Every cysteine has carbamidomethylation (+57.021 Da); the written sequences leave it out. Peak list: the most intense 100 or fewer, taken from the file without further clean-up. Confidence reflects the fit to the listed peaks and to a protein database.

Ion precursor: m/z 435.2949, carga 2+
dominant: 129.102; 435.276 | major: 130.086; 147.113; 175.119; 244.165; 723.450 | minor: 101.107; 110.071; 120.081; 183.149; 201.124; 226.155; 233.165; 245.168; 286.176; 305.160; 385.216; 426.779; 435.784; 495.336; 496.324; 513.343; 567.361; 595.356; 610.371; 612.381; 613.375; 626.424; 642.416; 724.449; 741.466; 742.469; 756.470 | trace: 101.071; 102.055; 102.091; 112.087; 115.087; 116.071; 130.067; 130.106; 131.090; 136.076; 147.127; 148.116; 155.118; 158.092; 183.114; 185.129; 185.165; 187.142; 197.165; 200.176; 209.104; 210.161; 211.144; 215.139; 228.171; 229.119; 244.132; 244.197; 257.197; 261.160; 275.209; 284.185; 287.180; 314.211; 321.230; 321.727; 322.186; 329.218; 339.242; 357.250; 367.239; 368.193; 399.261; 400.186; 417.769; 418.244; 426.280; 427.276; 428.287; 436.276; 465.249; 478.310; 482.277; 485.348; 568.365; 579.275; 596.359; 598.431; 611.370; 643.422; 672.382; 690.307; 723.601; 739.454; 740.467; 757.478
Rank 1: KVTLAIPK
Confidence: 99%
Mods: none
Molecular formula: C41H76N10O10
Calculated monoisotopic mass: 868.5746 Da
Matched intensity: 45%
Protein match: Trigger factor (tig, Q1LM61)
Observed mass: 868.575 Da
Marked peaks: 147.113 = y1; 244.165 = y2; 357.250 = y3; 428.287 = y4; 642.416 = y6; 228.171 = b2; 329.218 = b3; 513.343 = b5; 626.424 = b6; 129.102 = y1-H2O; 130.086 = y1-NH3; 226.155 = y2-H2O; 339.242 = y3-H2O; 210.161 = b2-H2O; 211.144 = b2-NH3; 101.107 = a1; 200.176 = a2; 485.348 = a5; 598.431 = a6; 426.779 = precursor-NH3++; 286.176 = int(TLA); 399.261 = int(TLAI); 130.106 = y1-H2O iso1; 131.090 = y1-NH3 iso1; 148.116 = y1 iso1; 245.168 = y2 iso1; 287.180 = int(TLA) iso1; 427.276 = precursor-NH3++ iso1; 643.422 = y6 iso1

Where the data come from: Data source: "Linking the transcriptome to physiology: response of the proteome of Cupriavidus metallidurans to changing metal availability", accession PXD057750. The sample is from Cupriavidus metallidurans CH34. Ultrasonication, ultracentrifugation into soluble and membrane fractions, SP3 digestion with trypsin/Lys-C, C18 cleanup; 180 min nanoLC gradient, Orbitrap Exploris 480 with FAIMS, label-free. The sample: medium: Tris-buffered mineral salt medium with sodium gluconate. For digestion, trypsin was used. Mass spectrometer Orbitrap Exploris 480, fragmentation HCD.